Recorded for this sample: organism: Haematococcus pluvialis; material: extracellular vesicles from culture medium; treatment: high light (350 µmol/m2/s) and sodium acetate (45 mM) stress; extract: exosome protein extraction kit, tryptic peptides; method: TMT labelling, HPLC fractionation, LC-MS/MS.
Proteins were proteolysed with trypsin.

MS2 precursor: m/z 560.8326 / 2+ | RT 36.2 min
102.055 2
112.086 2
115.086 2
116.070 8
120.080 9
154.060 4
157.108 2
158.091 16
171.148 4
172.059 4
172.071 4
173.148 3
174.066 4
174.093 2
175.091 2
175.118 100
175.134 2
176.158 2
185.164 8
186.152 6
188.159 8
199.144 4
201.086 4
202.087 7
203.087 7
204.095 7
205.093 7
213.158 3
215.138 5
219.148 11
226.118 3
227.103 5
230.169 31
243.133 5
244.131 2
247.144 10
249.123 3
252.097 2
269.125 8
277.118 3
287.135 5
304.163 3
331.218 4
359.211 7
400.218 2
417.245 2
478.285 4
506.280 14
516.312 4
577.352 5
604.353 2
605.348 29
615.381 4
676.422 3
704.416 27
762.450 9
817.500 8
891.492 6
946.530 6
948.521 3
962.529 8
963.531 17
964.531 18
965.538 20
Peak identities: {"y1 +R": 175.118, "y2 +E": 304.163, "y3 +I": 417.245, "y4 +V": 516.312, "y5 +V": 615.381, "y6 +F": 762.450, "b1 +(tmt)-E": 359.211, "b2 +F": 506.280, "b3 +V": 605.348, "b4 +V": 704.416, "b5 +I": 817.500, "y1-H2O": 157.108, "y1-NH3": 158.091, "y2-NH3": 287.135, "y3-NH3": 400.218, "a1": 331.218, "a2": 478.285, "a3": 577.352, "a4": 676.422, "int VV-CO": 171.148, "int VI-CO": 185.164, "int VV": 199.144, "int VI": 213.158, "int IE-CO": 215.138, "int FV-CO": 219.148, "int IE": 243.133, "int FV": 247.144, "E immonium": 102.055, "R-NH3 immonium": 112.086, "F immonium": 120.080, "tag ion": 230.169}
Ranking:
* (tmt)-EFVVIER, probability 0.99
Mods: a TMT 6/10/11-plex tag on the N-terminus
Monoisotopic mass: 1119.6491 Da
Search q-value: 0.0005
Source protein: S1 motif domain-containing protein (HaLaN_01984, A0A699YJZ6)
Measured neutral mass: 1119.651 Da
Order not fixed by the main ion series: none